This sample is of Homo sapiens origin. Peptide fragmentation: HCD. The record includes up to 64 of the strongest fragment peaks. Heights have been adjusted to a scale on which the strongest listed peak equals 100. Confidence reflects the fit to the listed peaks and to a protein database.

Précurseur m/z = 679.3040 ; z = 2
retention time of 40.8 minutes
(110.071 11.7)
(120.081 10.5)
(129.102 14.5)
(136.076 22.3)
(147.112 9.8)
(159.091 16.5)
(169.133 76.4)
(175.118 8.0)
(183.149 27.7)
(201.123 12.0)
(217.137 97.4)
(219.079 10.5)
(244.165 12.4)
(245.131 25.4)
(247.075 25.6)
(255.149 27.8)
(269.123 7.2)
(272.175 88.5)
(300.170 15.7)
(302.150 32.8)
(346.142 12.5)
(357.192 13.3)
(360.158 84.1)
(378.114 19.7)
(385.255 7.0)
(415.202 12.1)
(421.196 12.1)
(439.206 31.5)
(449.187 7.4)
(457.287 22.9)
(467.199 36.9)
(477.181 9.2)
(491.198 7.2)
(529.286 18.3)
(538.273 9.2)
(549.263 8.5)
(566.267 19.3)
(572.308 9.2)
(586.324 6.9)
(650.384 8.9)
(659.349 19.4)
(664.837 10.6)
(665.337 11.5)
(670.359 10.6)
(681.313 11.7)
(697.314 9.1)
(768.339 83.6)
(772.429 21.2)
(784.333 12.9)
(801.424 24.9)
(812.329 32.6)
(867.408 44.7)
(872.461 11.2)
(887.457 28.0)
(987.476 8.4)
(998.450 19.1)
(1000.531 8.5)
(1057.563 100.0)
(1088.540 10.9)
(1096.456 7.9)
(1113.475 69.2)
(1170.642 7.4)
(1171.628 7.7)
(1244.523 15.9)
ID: IMDMVSNQHPW [secure, 99%]
PTMs: none | Chemical formula: C59H88N16O17S2 | Monoisotopic mass: 1356.5955 Da | Explained intensity: 43% | Source protein: Glutamine synthetase (GLUL, P15104) | Organism: Homo sapiens
Assigned peaks: 302.150 -> y2 | 439.206 -> y3 | 681.313 -> y5 | 768.339 -> y6 | 867.408 -> y7 | 998.450 -> y8 | 1113.475 -> y9 | 1244.523 -> y10 | 245.131 -> b2 | 360.158 -> b3 | 491.198 -> b4 | 421.196 -> y3-18 | 1096.456 -> y9-17 | 217.137 -> a2 | 346.142 -> DMV internal | 378.114 -> MDM internal | 467.199 -> SNQH internal | 477.181 -> MDMV internal | 110.071 -> imm. H | 159.091 -> imm. W